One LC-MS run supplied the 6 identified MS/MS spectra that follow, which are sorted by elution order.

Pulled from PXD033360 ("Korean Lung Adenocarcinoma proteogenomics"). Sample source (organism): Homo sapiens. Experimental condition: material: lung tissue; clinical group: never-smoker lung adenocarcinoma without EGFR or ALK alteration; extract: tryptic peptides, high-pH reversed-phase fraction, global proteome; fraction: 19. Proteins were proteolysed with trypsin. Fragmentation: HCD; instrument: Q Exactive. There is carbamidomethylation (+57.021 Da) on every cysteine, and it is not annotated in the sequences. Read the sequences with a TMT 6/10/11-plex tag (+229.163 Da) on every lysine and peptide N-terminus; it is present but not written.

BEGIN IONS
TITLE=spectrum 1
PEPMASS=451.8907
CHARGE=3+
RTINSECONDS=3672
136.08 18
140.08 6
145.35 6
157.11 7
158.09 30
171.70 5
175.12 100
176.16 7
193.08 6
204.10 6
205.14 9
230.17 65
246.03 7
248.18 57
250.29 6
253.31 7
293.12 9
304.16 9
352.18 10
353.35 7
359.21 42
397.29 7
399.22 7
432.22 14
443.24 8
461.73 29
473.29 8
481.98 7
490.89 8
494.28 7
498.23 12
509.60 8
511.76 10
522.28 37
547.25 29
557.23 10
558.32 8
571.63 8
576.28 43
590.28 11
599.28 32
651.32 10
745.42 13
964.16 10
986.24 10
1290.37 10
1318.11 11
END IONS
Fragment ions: 175.12: y1 | 230.17: intact tag | 359.21: b1 | 522.28: b2 | 158.09: y1-NH3 | 547.25: y4 | 461.73: b5^2 | 136.08: Y immonium | 432.22: y3 | 498.23: y7^2 | 590.28: b7^2 | 651.32: b3 | 352.18: y5^2 | 304.16: y2 | 293.12: internal YE | 494.28: a2 | 157.11: y1-H2O
Call: EYERDQER - 99%
Modified residues: only the fixed ones; Theoretical neutral mass: 1352.6523 Da; Share of listed intensity explained: 56%; Order not fixed by the main ion series: none

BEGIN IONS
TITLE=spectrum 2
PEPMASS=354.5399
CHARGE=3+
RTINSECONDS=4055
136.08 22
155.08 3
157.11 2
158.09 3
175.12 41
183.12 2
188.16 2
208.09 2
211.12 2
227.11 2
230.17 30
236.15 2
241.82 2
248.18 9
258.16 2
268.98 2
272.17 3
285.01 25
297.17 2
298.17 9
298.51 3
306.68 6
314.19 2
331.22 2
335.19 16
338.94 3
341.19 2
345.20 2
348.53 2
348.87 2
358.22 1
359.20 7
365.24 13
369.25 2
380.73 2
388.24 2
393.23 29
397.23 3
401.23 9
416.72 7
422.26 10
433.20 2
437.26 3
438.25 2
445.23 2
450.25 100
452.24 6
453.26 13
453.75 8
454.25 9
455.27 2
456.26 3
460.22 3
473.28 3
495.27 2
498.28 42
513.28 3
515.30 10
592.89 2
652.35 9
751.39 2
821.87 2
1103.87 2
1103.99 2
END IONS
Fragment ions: 450.25: b2 | 498.28: y4-NH3 | 175.12: y1 | 230.17: intact tag | 393.23: b1 | 136.08: Y immonium | 335.19: y6^2 | 365.24: a1 | 422.26: a2 | 515.30: y4 | 652.35: y6-NH3 | 401.23: y3-NH3 | 298.17: y5-NH3^2 | 306.68: y5^2 | 158.09: y1-NH3 | 155.08: internal GP | 341.19: internal PSR | 331.22: y2 | 438.25: internal PPSR | 348.53: prec-H2O^3 | 258.16: y4^2 | 157.11: y1-H2O | 314.19: y2-NH3
Call: YGPPSRR - 99%
Modified residues: only the fixed ones; Theoretical neutral mass: 1060.5981 Da; Share of listed intensity explained: 70%; Order not fixed by the main ion series: P4-S5

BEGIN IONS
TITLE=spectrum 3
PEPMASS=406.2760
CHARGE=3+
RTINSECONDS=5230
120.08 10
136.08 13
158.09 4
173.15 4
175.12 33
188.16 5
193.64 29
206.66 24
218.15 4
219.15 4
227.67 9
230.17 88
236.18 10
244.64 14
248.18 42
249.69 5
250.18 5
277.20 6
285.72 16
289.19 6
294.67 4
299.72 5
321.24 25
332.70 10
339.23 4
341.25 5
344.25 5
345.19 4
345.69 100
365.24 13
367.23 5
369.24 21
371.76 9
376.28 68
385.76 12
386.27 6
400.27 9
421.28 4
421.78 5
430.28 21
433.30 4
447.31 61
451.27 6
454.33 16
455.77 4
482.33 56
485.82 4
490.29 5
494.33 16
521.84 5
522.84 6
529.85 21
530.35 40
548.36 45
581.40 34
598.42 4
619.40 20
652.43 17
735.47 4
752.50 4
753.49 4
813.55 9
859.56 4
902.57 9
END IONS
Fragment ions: 230.17: intact tag | 376.28: y1 | 447.31: y2 | 482.33: b2-NH3 | 548.36: y3 | 530.35: y3-H2O | 581.40: b3-NH3 | 193.64: b1^2 | 430.28: y2-NH3 | 619.40: y4 | 652.43: b4-NH3 | 385.76: b5^2 | 400.27: prec-H2O^3 | 386.27: b1 | 250.18: b2^2 | 299.72: b3^2 | 752.50: b5-H2O | 753.49: b5-NH3 | 598.42: b3 | 421.28: b6^2
Call: RIVATAK - 99%
Modified residues: only the fixed ones; Theoretical neutral mass: 1215.8069 Da; Share of listed intensity explained: 50%; Order not fixed by the main ion series: none

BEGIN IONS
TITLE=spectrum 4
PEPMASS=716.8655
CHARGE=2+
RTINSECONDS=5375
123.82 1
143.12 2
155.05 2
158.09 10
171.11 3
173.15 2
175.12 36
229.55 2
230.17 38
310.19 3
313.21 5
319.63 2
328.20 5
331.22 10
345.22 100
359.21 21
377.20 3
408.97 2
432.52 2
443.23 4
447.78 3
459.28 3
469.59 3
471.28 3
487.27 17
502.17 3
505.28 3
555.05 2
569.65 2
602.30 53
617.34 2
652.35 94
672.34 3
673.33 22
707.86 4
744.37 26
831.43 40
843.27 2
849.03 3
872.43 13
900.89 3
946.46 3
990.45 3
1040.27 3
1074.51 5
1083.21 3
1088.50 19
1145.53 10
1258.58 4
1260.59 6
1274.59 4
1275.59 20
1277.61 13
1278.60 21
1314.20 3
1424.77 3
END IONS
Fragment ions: 345.22: y3 | 602.30: b3 | 831.43: y8 | 230.17: intact tag | 175.12: y1 | 744.37: b5 | 673.33: b4 | 359.21: b1 | 1088.50: b8 | 487.27: b2 | 872.43: b6 | 331.22: a1 | 1145.53: b9 | 158.09: y1-NH3 | 328.20: y3-NH3 | 1074.51: y10 | 443.23: y4-NH3 | 707.86: prec-H2O^2 | 171.11: internal GL | 459.28: a2 | 946.46: y9 | 143.12: internal GL-CO
Call: EQDAAQTDGLR - 99%
Modified residues: only the fixed ones; Theoretical neutral mass: 1431.7157 Da; Share of listed intensity explained: 65%; Order not fixed by the main ion series: T7-D8

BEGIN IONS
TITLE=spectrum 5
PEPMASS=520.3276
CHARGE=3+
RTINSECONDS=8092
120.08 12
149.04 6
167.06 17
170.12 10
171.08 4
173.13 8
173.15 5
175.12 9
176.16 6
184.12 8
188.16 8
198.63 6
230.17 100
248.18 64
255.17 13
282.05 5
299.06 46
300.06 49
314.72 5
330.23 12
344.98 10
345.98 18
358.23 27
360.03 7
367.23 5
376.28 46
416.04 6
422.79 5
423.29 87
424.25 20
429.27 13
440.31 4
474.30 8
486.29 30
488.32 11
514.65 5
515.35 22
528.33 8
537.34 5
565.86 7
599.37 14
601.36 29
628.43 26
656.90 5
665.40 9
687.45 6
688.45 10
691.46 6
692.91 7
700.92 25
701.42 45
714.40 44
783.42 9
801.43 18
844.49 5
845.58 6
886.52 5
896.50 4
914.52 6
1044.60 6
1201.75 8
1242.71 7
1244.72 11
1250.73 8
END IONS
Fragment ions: 230.17: intact tag | 423.29: y5^2 | 376.28: y1 | 714.40: b5 | 486.29: b3 | 358.23: b1 | 628.43: y3-NH3 | 515.35: y2-NH3 | 801.43: b6 | 599.37: b4 | 429.27: b2 | 330.23: a1 | 783.42: b6-H2O | 1201.75: y9 | 565.86: y8^2 | 914.52: b7 | 845.58: y5 | 314.72: y3-NH3^2 | 886.52: a7 | 514.65: prec-NH3^3 | 896.50: b7-H2O
Call: QAGIDSLLRK - 99%
Modified residues: only the fixed ones; Theoretical neutral mass: 1557.9608 Da; Share of listed intensity explained: 47%; Order not fixed by the main ion series: L8-R9

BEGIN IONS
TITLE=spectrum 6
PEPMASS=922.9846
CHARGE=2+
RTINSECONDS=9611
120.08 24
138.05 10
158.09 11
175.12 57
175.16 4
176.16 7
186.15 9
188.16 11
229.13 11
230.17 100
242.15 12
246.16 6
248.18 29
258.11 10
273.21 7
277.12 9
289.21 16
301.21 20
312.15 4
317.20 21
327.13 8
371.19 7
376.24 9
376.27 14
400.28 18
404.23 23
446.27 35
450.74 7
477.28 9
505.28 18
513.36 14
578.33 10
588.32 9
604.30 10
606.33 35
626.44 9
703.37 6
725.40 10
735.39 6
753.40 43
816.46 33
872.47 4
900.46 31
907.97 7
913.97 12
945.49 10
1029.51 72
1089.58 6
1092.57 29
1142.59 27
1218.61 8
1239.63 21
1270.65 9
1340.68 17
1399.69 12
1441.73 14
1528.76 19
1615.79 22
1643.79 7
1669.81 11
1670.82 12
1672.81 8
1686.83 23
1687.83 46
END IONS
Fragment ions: 230.17: intact tag | 1029.51: b7 | 175.12: y1 | 753.40: b5 | 446.27: y4 | 606.33: b4 | 816.46: y7 | 900.46: b6 | 1092.57: y9 | 1142.59: b8 | 120.08: F immonium | 404.23: b2 | 317.20: b1 | 1239.63: y10 | 1528.76: y13 | 505.28: b3 | 1340.68: y11 | 289.21: a1 | 1441.73: y12 | 913.97: prec-H2O^2 | 242.15: internal LQ | 1399.69: b10 | 158.09: y1-NH3 | 229.13: y2-NH3 | 578.33: a4 | 725.40: a5 | 945.49: y8 | 258.11: internal QE | 588.32: b4-H2O | 477.28: a3 | 1270.65: b9 | 277.12: internal FE | 376.24: a2 | 371.19: internal ELQ | 703.37: y6 | 246.16: y2 | 735.39: b5-H2O | 872.47: a6
Call: SSTTFFELQESIAR - 99%
Modified residues: only the fixed ones; Theoretical neutral mass: 1843.9519 Da; Share of listed intensity explained: 71%; Order not fixed by the main ion series: S11-I12